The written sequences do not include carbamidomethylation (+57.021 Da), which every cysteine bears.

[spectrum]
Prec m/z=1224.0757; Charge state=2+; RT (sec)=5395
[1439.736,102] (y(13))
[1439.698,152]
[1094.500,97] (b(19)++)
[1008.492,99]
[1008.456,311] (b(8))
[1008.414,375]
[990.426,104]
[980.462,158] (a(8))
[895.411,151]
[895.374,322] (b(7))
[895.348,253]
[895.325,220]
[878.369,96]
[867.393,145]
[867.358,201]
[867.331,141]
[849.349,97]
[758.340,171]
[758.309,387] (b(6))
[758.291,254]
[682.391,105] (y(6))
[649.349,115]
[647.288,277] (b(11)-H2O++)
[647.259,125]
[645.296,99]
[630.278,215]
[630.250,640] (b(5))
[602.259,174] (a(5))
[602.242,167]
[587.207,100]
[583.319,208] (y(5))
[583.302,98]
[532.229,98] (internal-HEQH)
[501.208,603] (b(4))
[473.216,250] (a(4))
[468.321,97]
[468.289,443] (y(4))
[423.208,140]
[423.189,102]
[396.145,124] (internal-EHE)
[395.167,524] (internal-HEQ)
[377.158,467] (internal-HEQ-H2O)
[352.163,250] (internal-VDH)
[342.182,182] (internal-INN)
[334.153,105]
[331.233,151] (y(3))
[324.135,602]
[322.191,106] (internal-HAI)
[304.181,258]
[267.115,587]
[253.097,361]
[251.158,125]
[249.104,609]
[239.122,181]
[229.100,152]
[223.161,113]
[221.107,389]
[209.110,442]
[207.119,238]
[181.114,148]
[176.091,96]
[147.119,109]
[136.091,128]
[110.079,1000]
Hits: {"AYEHEQHISESINNIVDHAIK": "confident, 99%"}
Modified residues: none; Calculated monoisotopic mass: 2446.1877 Da; Share of listed intensity explained: 39%; Bonds covered: 10 of 20; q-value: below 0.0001; Protein match: Bacterial non-heme ferritin (ftnA, P52093); Precursor neutral mass: 2446.137 Da

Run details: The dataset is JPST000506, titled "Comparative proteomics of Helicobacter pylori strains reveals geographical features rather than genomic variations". Conditions of this sample: organism: Helicobacter pylori. Protease for the digest: trypsin.